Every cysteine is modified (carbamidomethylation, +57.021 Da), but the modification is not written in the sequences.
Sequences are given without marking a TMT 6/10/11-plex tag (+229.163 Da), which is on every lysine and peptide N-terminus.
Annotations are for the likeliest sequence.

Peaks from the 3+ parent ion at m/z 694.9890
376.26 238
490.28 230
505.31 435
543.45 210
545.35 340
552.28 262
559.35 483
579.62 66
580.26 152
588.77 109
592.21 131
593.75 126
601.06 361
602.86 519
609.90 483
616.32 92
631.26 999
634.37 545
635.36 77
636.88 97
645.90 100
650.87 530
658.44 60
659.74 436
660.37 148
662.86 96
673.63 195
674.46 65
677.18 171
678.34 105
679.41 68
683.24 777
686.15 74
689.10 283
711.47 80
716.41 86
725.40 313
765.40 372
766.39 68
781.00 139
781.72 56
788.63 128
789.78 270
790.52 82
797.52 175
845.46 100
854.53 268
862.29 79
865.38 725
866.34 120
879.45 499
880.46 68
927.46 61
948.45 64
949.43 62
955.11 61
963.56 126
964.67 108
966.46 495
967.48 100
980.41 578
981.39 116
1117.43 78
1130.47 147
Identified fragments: 376.26 = y1 +K, 505.31 = y2 +E, 634.37 = y3 +E, 765.40 = y4 +M, 879.45 = y5 +N, 966.46 = y6 +S, 552.28 = y7++ +H, 609.90 = y8++ +D, 797.52 = y11++ +PYD, 490.28 = b2 +ME, 865.38 = b5 +PYD, 980.41 = b6 +D, 1117.43 = b7 +H, 602.86 = b8++ +S, 659.74 = b9++ +N, 725.40 = b10++ +M, 789.78 = b11++ +E, 854.53 = b12++ +E, 616.32 = y3-H2O, 948.45 = y6-H2O, 543.45 = y7-H2O++, 658.44 = y9-H2O++, 593.75 = b8-H2O++, 650.87 = b9-H2O++, 716.41 = b10-H2O++, 781.00 = b11-H2O++, 845.46 = b12-H2O++, 559.35 = a3 or b7++, 689.10 = parent-H2O+++, 635.36 = y3 isotope, 766.39 = y4 isotope, 866.34 = b5 isotope, 880.46 = y5 isotope, 967.48 = y6 isotope, 981.39 = b6 isotope
Peptide matches: {"MEPYDDHSNMEEK": "99%"}
Mods: only the fixed ones
Calculated mass: 2081.9440 Da
Mass error: +0.6 ppm
Share of listed intensity explained: 66%
Bond coverage: 9 of 12
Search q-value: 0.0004
Protein match: HAUS augmin-like complex subunit 6 (HAUS6, Q7Z4H7)
Order not shown by the fragments: M1-E2, P3-D5

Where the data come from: The sample was taken from Homo sapiens. Recorded for this sample: run type: fraction series; strain: Jurkat; material: cells; health: T-cell acute lymphoblastic leukemia cell line; time: 4 hours; tmt channels: vehicle (DMSO) x3, ALV1 1 µM, ALV2 1 µM; fraction: 2. Digestion protease: trypsin. Measured on Orbitrap Fusion Lumos (CID). Low-resolution MS/MS; allow 0.5 m/z on fragment masses.